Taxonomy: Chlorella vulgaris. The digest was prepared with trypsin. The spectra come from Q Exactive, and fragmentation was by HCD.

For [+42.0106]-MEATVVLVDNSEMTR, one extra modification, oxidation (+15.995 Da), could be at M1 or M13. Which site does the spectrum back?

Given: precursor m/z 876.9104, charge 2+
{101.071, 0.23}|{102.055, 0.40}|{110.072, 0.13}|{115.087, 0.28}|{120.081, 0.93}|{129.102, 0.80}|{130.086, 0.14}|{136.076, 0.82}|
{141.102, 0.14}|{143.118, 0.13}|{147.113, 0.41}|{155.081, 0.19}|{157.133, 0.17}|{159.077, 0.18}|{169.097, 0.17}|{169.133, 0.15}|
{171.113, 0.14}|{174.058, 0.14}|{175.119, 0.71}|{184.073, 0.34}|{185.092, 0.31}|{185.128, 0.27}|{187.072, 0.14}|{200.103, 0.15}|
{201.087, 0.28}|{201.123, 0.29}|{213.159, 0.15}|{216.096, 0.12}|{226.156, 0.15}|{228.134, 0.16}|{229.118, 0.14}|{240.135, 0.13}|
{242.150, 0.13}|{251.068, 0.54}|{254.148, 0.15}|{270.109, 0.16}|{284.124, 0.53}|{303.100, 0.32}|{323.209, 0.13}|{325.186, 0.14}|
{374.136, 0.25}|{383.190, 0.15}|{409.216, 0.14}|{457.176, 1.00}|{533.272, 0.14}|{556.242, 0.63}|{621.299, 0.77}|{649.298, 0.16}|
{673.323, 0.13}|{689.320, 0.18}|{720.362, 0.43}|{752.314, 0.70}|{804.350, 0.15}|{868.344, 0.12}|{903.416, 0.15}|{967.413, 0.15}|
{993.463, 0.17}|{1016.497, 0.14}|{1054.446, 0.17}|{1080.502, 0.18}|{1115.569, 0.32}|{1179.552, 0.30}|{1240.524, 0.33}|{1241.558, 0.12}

The modified residue is M13: [+42.0106]-MEATVVLVDNSEM[+15.9949]TR. Localization to M13 is in line with b2+ at 303.100, b3+ at 374.136 and y10+ at 1179.552; localization to M1 is not.

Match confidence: 0.99
Peak labels:
175.119	y1+
868.344	y7+
967.413	y8+
1080.502	y9+
1179.552	y10+
174.058	b1+
303.100	b2+
374.136	b3+
673.323	b6+
689.320	y6-CH4SO+
804.350	y7-CH4SO+
903.416	y8-CH4SO+
1016.497	y9-CH4SO+
1115.569	y10-CH4SO+
457.176	b4-H2O+
556.242	b5-H2O+
102.055	imm(E)